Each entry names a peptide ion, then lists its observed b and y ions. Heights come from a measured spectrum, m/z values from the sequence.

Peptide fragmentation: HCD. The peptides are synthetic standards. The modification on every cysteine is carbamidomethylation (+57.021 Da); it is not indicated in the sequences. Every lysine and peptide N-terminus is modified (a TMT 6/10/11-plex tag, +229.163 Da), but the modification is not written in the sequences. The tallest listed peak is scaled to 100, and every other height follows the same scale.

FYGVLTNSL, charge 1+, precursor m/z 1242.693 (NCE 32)
```
- 333.177/2 (y3)
- 377.239/43 (b1)
- 540.302/35 (b2)
- 597.323/63 (b3)
- 696.392/100 (b4)
- 809.476/64 (b5)
- 910.524/28 (b6)
- 1024.567/20 (b7)
- 1111.599/10 (b8)
```

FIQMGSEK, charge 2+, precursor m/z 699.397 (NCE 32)
```
- 376.276/46 (y1)
- 377.239/100 (b1)
- 490.323/66 (b2)
- 505.318/16 (y2)
- 592.350/17 (y3)
- 618.381/66 (b3)
- 649.372/67 (y4)
- 749.422/31 (b4)
- 780.412/62 (y5)
- 806.443/14 (b5)
- 893.475/12 (b6)
- 908.471/65 (y6)
- 1021.555/64 (y7)
- 1022.518/36 (b7)
```

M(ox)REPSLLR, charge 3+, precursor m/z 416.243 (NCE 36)
```
- 175.119/59 (y1)
- 267.157/3 (b2^2)
- 288.203/18 (y2)
- 293.190/10 (y5^2)
- 331.678/1 (b3^2)
- 377.206/3 (b1)
- 401.287/25 (y3)
- 423.721/6 (b5^2)
- 435.761/28 (y7^2)
- 480.263/3 (b6^2)
- 488.319/50 (y4)
- 585.372/100 (y5)
- 714.414/14 (y6)
- 870.516/1 (y7)
```

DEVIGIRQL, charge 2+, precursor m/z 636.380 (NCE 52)
```
- 132.102/6 (y1)
- 260.160/2 (y2)
- 345.197/45 (b1)
- 416.262/4 (y3)
- 474.240/100 (b2)
- 529.346/1 (y4)
- 573.308/55 (b3)
- 586.367/5 (y5)
- 686.392/15 (b4)
- 699.451/3 (y6)
- 743.414/20 (b5)
- 798.520/2 (y7)
- 856.498/2 (b6)
- 927.562/3 (y8)
```

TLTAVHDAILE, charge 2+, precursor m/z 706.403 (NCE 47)
```
- 148.060/2 (y1)
- 261.145/2 (y2)
- 331.218/10 (b1)
- 426.761/10 (b6^2)
- 444.302/14 (b2)
- 484.274/33 (b7^2)
- 519.793/2 (b8^2)
- 545.350/45 (b3)
- 616.387/100 (b4)
- 715.455/69 (b5)
```

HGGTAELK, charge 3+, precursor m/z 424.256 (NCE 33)
```
- 241.140/18 (b3^2)
- 245.184/4 (y2^2)
- 291.664/28 (b4^2)
- 327.182/9 (b5^2)
- 367.229/9 (b1)
- 376.276/100 (y1)
- 391.703/6 (b6^2)
- 481.272/22 (b3)
- 489.360/65 (y2)
- 582.320/22 (b4)
- 618.402/28 (y3)
- 653.357/6 (b5)
- 689.440/6 (y4)
- 782.399/6 (b6)
```

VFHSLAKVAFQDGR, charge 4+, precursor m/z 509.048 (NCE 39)
```
- 175.119/7 (y1)
- 232.140/82 (y2)
- 307.187/51 (b3^2)
- 329.239/45 (b1)
- 347.167/7 (y3)
- 350.703/51 (b4^2)
- 407.245/6 (b5^2)
- 414.597/21 (b7^3)
- 442.763/7 (b6^2)
- 447.620/7 (b8^3)
- 471.299/3 (b9^3)
- 475.226/8 (y4)
- 476.307/100 (b2)
- 520.322/1 (b10^3)
- 575.333/14 (y8^2)
- 610.851/38 (y9^2)
- 613.366/10 (b3)
- 621.392/3 (b7^2)
- 622.294/17 (y5)
- 667.393/19 (y10^2)
- 670.926/1 (b8^2)
- 693.331/15 (y6)
- 700.398/4 (b4)
- 706.445/1 (b9^2)
- 710.909/25 (y11^2)
- 792.400/7 (y7)
```

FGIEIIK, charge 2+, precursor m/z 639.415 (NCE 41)
```
- 376.276/80 (y1)
- 377.239/33 (b1)
- 434.260/54 (b2)
- 489.360/50 (y2)
- 547.344/36 (b3)
- 602.444/35 (y3)
- 676.387/100 (b4)
- 731.486/27 (y4)
- 789.471/45 (b5)
- 844.570/6 (y5)
- 901.592/25 (y6)
- 902.555/21 (b6)
```

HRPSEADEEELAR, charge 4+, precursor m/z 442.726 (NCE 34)
```
- 175.119/21 (y1)
- 180.124/2 (y3^2)
- 246.156/35 (y2)
- 262.169/1 (b2^2)
- 354.211/2 (b4^2)
- 359.240/36 (y3)
- 367.229/1 (b1)
- 418.732/15 (b5^2)
- 454.251/10 (b6^2)
- 488.283/30 (y4)
- 511.764/100 (b7^2)
- 523.330/2 (b2)
- 576.286/41 (b8^2)
- 617.325/6 (y5)
- 640.807/20 (b9^2)
- 705.328/5 (b10^2)
```

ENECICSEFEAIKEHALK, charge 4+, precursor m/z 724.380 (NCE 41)
```
- 349.232/6 (y4^2)
- 359.213/18 (b1)
- 376.276/51 (y1)
- 473.256/33 (b2)
- 489.360/44 (y2)
- 560.397/42 (y3)
- 592.382/24 (y6^2)
- 602.298/73 (b3)
- 648.924/15 (y7^2)
- 684.442/31 (y8^2)
- 697.456/27 (y4)
- 748.964/22 (y9^2)
- 762.329/100 (b4)
- 822.498/24 (y10^2)
- 826.498/13 (y5)
- 875.413/38 (b5)
- 887.019/9 (y11^2)
- 930.535/12 (y12^2)
- 1010.551/3 (y13^2)
- 1035.444/8 (b6)
- 1251.518/5 (b8)
```

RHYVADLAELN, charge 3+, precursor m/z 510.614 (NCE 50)
```
- 133.061/42 (y1)
- 246.145/3 (y2)
- 262.169/6 (b2^2)
- 343.700/12 (b3^2)
- 386.271/8 (b1)
- 393.235/12 (b4^2)
- 428.753/11 (b5^2)
- 486.267/100 (b6^2)
- 523.330/2 (b2)
- 542.809/3 (b7^2)
- 686.394/2 (b3)
- 785.462/1 (b4)
- 856.499/1 (b5)
- 971.526/7 (b6)
```

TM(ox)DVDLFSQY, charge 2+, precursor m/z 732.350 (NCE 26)
```
- 182.081/9 (y1)
- 310.140/13 (y2)
- 397.172/9 (y3)
- 544.240/2 (y4)
- 593.280/5 (b3)
- 692.349/11 (b4)
- 807.376/60 (b5)
- 920.460/100 (b6)
- 1067.528/62 (b7)
- 1154.560/23 (b8)
```

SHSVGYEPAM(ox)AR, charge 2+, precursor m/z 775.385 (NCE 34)
```
- 175.119/65 (y1)
- 246.156/18 (y2)
- 317.202/51 (b1)
- 454.261/47 (b2)
- 541.293/34 (b3)
- 543.775/26 (b8^2)
- 561.281/55 (y5)
- 579.293/20 (b9^2)
- 640.362/44 (b4)
- 697.383/17 (b5)
- 860.446/24 (b6)
- 910.409/38 (y8)
- 989.489/100 (b7)
- 1009.477/20 (y9)
```

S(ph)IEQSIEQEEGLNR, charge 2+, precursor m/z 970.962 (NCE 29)
```
- 175.119/67 (y1)
- 289.162/20 (y2)
- 397.169/63 (b1)
- 459.267/100 (y4)
- 588.310/59 (y5)
- 639.295/46 (b3)
- 717.353/27 (y6)
- 767.354/29 (b4)
- 845.411/42 (y7)
- 974.454/57 (y8)
- 1087.538/29 (y9)
- 1174.570/47 (y10)
- 1302.628/33 (y11)
- 1353.614/17 (b9)
- 1544.755/34 (y13)
```